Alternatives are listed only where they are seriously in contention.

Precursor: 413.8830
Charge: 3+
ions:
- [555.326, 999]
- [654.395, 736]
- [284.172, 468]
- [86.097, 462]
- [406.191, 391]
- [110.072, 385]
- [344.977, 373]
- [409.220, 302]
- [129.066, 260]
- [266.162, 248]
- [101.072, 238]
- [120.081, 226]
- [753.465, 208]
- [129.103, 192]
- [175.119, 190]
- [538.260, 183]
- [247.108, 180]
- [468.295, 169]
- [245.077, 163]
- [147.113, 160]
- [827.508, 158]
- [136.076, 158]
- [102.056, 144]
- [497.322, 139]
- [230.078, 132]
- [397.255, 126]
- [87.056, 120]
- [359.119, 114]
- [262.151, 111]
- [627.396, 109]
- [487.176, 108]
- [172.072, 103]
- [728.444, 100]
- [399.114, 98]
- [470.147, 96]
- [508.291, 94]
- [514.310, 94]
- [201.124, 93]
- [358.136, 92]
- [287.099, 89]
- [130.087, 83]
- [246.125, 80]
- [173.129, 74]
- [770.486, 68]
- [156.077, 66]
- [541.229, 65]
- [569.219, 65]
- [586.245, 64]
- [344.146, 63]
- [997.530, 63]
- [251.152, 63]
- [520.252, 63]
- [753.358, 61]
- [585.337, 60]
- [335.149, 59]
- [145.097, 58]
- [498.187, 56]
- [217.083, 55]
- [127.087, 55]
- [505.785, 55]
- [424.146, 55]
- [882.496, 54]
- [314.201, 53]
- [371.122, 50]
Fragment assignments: 147.113 y1, 284.172 y2, 397.255 y3, 468.295 y4, 555.326 y5, 654.395 y6, 753.465 y7, 882.496 y8, 997.530 y9, 129.066 b2, 358.136 b4, 487.176 b5, 586.245 b6, 129.103 y1-H2O, 130.087 y1-NH3, 266.162 y2-H2O, 470.147 b5-NH3, 569.219 b6-NH3, 538.260 b11-H2O²⁺, 101.072 a2, 172.072 GN internal, 217.083 DE-CO internal, 230.078 ND internal, 245.077 DE internal, 251.152 IH internal, 287.099 GND internal, 344.146 DEV internal, 359.119 NDE internal, 409.220 SAIH internal, 86.097 Imm-L/I, 87.056 Imm-N, 102.056 Imm-E, 110.072 Imm-H
Peptide: AGNDEVVSAIHK
Probability correct: 0.99
Other candidates: none close
Calculated monoisotopic mass: 1238.6255 Da | Precursor error: +1.3 ppm | Share of listed intensity explained: 66% | Cleavages seen: 10 of 11 | Observed mass: 1238.627 Da | Residues the ladder does not order: A1-G2

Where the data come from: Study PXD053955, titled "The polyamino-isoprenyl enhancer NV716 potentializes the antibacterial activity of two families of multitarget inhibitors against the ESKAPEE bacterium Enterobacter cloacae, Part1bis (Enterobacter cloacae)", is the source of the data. Source organism: Enterobacter cloacae. Experimental condition: strain: ATCC 23355; material: cell lysate; extract: streptavidin enrichment of click-labelled proteins. Proteins were proteolysed with trypsin. For these measurements the instrument was Q Exactive Plus. The software merged each recognised isotope cluster into one peak at charge 1.